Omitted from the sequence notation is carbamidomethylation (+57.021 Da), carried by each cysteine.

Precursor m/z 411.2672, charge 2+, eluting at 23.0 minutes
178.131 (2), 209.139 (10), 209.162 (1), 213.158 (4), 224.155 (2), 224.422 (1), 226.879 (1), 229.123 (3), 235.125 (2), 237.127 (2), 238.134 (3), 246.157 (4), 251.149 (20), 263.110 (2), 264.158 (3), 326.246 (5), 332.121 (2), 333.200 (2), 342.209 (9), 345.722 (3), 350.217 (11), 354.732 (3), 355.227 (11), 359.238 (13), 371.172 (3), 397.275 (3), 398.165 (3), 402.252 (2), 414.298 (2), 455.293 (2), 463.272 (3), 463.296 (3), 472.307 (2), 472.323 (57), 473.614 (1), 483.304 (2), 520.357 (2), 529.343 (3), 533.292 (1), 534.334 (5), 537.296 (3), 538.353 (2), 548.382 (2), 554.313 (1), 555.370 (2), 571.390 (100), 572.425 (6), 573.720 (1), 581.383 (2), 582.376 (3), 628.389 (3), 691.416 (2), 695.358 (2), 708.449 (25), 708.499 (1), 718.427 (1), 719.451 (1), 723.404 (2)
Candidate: IHVILAR [0.99]
PTMs: none
Precursor mass error: -10.3 ppm
Share of listed intensity explained: 67%
Cleavages seen: 5 of 6
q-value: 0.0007
From protein: Phosphatidylcholine transfer protein (PCTP, Q9UKL6)
Position in protein: 130-136
Species: Homo sapiens
Precursor neutral mass: 820.520 Da
Matched peaks:
ion	m/z
y5	571.39
y4	472.32
y6	708.45
b2	251.15
y3	359.24
b3	350.22
y3-NH3	342.21
y2	246.16
int VI	213.16
b4	463.30
y6++	354.73
y4-NH3	455.29
y6-NH3	691.42

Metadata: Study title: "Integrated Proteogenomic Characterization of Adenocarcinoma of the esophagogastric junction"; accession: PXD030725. The sample under study is from Homo sapiens. Proteomic and phosphoproteomic profiling of esophagogastric junction adenocarcinoma tumors and paired normal adjacent tissues from patients. The design supports tumor versus normal adjacent tissue comparisons and comparison of proteomic subtypes among tumors. Sample details: material: esophagogastric junction tissue. Digestion: trypsin. What were the spectra measured on? autoflex.